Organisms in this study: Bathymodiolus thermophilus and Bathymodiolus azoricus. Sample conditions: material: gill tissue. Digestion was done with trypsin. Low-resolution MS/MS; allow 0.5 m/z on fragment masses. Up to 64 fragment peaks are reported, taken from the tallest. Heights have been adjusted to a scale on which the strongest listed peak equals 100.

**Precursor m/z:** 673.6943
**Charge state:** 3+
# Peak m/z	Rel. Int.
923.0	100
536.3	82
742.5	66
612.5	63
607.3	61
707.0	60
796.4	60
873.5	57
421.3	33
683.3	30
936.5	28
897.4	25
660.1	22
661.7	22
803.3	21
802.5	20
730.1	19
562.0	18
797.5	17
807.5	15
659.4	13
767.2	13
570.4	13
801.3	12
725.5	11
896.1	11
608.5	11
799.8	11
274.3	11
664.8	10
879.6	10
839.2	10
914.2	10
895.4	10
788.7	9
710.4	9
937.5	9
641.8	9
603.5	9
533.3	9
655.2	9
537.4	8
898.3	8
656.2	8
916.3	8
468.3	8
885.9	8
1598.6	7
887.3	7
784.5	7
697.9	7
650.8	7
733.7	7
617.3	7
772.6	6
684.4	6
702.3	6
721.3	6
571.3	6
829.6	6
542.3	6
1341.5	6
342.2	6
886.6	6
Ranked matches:
1. LDLDLLLTSVEEAADFVR, probability 99%
Explained intensity: 73%
Bonds covered: 13 of 17
Observed mass: 2018.061 Da
Ions assigned:
y_2 274.3
b_3 342.2
y_3 421.3
b_10-H2O^2 533.3
y_4 536.3
y_4 13C 537.4
y_10^2 562.0
b_5 570.4
b_5 13C 571.3
y_11-H2O^2 603.5
y_5 607.3
y_5 13C 608.5
y_11^2 612.5
y_12-H2O^2 660.1
b_6 683.3
b_6 13C 684.4
b_13-H2O^2 697.9
b_13^2 707.0
y_13^2 725.5
b_14^2 742.5
b_7 796.4
b_7 13C 797.5
b_15^2 799.8
y_7 807.5
b_16^2 873.5
b_8-H2O 879.6
y_16-H2O^2 887.3
y_16^2 896.1
b_17-H2O^2 914.2
b_17^2 923.0
y_8 936.5
y_8 13C 937.5